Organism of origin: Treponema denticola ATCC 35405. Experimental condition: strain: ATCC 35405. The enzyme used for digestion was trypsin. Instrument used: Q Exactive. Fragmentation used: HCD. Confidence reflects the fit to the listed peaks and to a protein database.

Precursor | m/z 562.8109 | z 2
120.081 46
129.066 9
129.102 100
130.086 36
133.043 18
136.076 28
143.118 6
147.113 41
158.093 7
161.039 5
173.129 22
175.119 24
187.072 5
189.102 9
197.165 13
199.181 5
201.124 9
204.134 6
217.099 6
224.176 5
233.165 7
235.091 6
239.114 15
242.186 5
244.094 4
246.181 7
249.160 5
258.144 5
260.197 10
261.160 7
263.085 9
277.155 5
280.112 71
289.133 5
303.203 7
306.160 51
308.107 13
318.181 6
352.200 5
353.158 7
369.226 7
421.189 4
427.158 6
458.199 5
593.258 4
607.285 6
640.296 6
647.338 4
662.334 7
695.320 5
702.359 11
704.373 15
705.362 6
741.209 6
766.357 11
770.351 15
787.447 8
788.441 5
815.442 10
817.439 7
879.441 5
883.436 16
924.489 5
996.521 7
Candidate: KLIYVSDMR
Estimated confidence: 99%
Modifications: none
Theoretical neutral mass: 1123.6060 Da
Precursor error: +1.1 ppm
Share of listed intensity explained: 21%
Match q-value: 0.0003
From protein: 40-residue YVTN family beta-propeller (TDE_1227, Q73NC8)
Residues: 323-331
Observed mass: 1123.607 Da
Residues the ladder does not order: V5-S6
Fragment ions: 306.160 y2; 136.076 imm(Y); 175.119 y1; 883.436 y7; 770.351 y6; 996.521 y8; 158.093 y1-NH3; 607.285 y5; 242.186 b2; 289.133 y2-NH3; 224.176 b2-H2O; 421.189 y3